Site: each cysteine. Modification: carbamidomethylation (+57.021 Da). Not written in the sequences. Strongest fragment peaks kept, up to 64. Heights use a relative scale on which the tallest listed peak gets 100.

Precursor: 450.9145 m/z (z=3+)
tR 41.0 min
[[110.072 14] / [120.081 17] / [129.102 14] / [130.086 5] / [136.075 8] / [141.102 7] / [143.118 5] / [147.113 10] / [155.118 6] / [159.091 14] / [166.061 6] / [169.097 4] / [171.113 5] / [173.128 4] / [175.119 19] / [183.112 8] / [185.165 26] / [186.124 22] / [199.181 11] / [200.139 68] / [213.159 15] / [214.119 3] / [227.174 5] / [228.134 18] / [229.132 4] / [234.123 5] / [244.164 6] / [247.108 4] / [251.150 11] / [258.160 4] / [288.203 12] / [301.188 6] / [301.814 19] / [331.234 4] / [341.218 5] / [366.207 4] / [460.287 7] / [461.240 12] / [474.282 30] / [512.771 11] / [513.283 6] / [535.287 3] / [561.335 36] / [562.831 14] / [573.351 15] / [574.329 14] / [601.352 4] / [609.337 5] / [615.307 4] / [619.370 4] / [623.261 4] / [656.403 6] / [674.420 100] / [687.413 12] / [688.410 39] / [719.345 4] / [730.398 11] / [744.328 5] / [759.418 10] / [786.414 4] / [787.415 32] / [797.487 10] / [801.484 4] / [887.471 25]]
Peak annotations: {"y_1": 175.119, "y_2": 288.203, "y_3": 474.282, "y_4": 573.351, "y_6": 759.418, "y_7": 887.471, "y_8^2": 512.771, "b_2": 214.119, "y_3-17^2": 229.132, "a_2": 186.124, "H immonium": 110.072, "W immonium": 159.091}
Putative peptide: NVIHQADVWLR (firm, 99%)
Chemical formula: C61H95N19O16; Theoretical neutral mass: 1349.7204 Da; Precursor error: +0.9 ppm; Share of listed intensity explained: 22%; Backbone bonds with an ion: 8 of 10; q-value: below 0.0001; Source protein: Protein kinase domain-containing protein (SMACR_00538, A0A8S8ZXC2); Position in protein: 363-373; Neutral mass: 1349.722 Da
Probable second peptide in the scan: NILTTALR, 2+, precursor 451.28. Ions: b_2 228.134, b_3 341.218, y_4 460.287, y_5 561.335, y_6 674.420

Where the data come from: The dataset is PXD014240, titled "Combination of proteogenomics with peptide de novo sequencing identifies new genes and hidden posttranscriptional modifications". Taxonomy: Sordaria macrospora. The sample: strain: R19027 (wild type); genotype: wild type; genome: PRJNA391581; material: mycelium; time: 7 days; medium: BMM liquid medium; method: trypsin digestion, pH 8. The proteins were cleaved with trypsin.